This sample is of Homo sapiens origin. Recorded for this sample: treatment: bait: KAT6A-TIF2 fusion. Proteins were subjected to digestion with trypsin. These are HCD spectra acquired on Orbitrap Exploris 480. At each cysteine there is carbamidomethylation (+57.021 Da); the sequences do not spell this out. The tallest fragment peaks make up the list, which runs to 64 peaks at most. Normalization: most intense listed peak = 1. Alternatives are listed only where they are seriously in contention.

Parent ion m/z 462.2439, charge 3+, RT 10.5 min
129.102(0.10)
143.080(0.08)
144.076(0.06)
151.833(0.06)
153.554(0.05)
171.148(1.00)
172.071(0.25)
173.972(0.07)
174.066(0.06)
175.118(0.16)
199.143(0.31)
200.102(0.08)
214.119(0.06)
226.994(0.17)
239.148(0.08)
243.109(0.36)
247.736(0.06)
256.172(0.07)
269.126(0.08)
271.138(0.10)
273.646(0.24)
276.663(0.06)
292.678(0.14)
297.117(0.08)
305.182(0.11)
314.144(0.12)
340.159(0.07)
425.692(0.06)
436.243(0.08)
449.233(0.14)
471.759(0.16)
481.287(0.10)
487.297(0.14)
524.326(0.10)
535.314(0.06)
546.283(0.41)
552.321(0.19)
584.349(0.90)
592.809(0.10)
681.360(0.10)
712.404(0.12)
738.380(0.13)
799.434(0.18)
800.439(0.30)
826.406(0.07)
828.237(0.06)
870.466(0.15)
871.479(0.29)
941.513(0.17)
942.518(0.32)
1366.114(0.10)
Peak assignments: 305.18 y3, 449.23 y5, 546.28 y6, 273.65 y6++, 256.17 b2, 481.29 b4, 552.32 b5, 276.66 b5++, 681.36 b6, 738.38 b7, 129.10 y1-H2O, 239.15 b2-NH3, 524.33 a5
What it could be:
1) VRPQAEGTPGSTGK (99%)
Mods: none | Theoretical neutral mass: 1383.7106 Da | Precursor error: -0.6 ppm | Intensity explained: 22% | Cleavages seen: 8 of 13 | Protein: Activity-dependent neuroprotector homeobox protein 2 (ADNP2, Q6IQ32) | Residues: 859-872